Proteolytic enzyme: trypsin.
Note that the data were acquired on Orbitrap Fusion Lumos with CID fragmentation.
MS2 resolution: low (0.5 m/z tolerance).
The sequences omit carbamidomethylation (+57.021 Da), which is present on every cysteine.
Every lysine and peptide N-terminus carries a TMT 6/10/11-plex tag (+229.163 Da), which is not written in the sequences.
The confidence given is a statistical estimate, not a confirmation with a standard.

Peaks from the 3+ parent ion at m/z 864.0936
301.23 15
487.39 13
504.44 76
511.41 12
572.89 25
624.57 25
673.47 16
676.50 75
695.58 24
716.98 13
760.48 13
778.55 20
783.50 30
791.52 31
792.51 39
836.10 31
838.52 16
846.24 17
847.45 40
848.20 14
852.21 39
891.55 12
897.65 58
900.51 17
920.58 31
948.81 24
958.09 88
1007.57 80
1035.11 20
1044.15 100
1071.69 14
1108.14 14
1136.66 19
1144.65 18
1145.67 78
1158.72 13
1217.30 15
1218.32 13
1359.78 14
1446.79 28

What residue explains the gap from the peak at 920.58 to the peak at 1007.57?
The gap equals 86.99 and corresponds to serine (S), which has a residue mass of 87.03.

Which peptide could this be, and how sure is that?
APLLASDSSSSGGSHSEDGDQK
How sure: 0.99
Could also be: none close

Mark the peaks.
301.23 is b1 | 487.39 is y2-17 | 504.44 is y2 | 511.41 is b3 | 572.89 is y8^2 | 624.57 is b4 | 673.47 is y11^2 | 676.50 is y4 | 695.58 is b5 | 716.98 is y12^2 | 760.48 is y13^2 | 783.50 is b15-18^2 | 791.52 is y5 | 792.51 is b15^2 | 836.10 is b16^2 | 838.52 is y15-18^2 | 847.45 is y15^2 | 891.55 is b17-18^2 | 897.65 is b7 | 900.51 is b17^2 | 920.58 is y6 | 948.81 is y17^2 | 958.09 is b18^2 | 1007.57 is y7 | 1035.11 is b20-18^2 | 1044.15 is b20^2 | 1071.69 is b9 | 1108.14 is b21^2 | 1136.66 is y21-18^2 | 1144.65 is y8 | 1145.67 is y21^2 | 1158.72 is b10 | 1359.78 is b13 | 1446.79 is b14

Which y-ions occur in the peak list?
y2, y4, y5, y6, y7, y8, y11, y12, y13, y15, y17 and y21.

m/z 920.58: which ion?
m/z: 920.58 | Ion: y6 | Description: the last 6 residues (EDGDQK), charge 1+

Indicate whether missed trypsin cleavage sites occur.
Missed cleavages: none.